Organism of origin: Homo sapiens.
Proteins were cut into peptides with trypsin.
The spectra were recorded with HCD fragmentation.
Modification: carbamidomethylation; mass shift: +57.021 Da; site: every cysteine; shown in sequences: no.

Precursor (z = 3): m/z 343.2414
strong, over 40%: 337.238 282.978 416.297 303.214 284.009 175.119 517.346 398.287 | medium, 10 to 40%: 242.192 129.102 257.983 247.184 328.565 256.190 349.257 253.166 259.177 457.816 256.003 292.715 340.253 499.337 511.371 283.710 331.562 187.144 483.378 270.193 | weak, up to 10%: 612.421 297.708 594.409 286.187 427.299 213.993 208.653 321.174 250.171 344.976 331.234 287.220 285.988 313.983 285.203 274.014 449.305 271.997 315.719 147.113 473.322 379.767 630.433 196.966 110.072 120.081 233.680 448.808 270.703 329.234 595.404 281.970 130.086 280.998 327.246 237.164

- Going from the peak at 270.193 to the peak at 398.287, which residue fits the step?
  The observed gap, 128.094, agrees with the residue mass of lysine (K), 128.095.

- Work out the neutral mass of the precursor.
  1026.702 Da, from (m/z − 1.00728) × 3.

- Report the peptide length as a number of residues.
  Length: 8 residues.

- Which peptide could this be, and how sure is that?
  IRKLTLKR (very high)

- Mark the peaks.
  [(175.119, "y1"), (208.653, "y3++"), (247.184, "b4-H2O++"), (250.171, "y4-H2O++"), (253.166, "b2-NH3"), (256.190, "b4++"), (259.177, "y4++"), (270.193, "b2"), (285.203, "y2-H2O"), (286.187, "y2-NH3"), (297.708, "b5-H2O++"), (303.214, "y2"), (315.719, "y5++"), (337.238, "precursor-H2O+++"), (379.767, "y6++"), (398.287, "b3"), (416.297, "y3"), (427.299, "b7++"), (448.808, "y7-H2O++"), (449.305, "y7-NH3++"), (457.816, "y7++"), (483.378, "a4"), (499.337, "y4-H2O"), (511.371, "b4"), (517.346, "y4"), (594.409, "b5-H2O"), (612.421, "b5"), (630.433, "y5")]

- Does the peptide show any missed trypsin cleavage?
  n = 3; after R2, K3 and K7.

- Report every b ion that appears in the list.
  b2, b3, b4, b5 and b7.